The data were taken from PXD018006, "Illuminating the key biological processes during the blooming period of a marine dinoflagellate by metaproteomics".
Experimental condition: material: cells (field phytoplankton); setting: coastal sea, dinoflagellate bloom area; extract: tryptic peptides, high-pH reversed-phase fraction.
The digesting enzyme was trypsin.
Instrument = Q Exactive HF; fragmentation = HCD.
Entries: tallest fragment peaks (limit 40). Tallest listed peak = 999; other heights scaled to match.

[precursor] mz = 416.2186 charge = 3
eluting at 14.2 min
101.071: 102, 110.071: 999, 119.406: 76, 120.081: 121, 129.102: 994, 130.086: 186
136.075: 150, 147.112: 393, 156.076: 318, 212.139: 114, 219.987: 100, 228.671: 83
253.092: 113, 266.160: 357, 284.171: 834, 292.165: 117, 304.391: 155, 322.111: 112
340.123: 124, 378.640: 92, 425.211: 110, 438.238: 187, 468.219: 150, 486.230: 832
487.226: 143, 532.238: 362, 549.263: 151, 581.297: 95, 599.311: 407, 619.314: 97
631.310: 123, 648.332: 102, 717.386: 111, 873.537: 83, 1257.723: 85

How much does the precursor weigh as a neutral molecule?
Mass (neutral) 1245.634 Da, computed as (m/z − 1.00728) × 3.

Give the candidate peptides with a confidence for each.
KYEQVLSDHK
Conf.: 99%

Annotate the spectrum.
101.07 -> immonium Q | 110.07 -> immonium H | 129.10 -> y1-H2O | 130.09 -> y1-NH3 | 136.08 -> immonium Y | 147.11 -> y1 | 253.09 -> internal DH | 266.16 -> y2-H2O | 284.17 -> y2 | 292.17 -> b2 | 322.11 -> internal SDH-H2O | 340.12 -> internal SDH | 468.22 -> y4-H2O | 486.23 -> y4 | 532.24 -> b4-NH3 | 549.26 -> b4 | 581.30 -> y5-H2O | 599.31 -> y5 | 631.31 -> b5-NH3 | 648.33 -> b5

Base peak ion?
Assignment for m/z 110.071: immonium H, i.e. the immonium ion of histidine.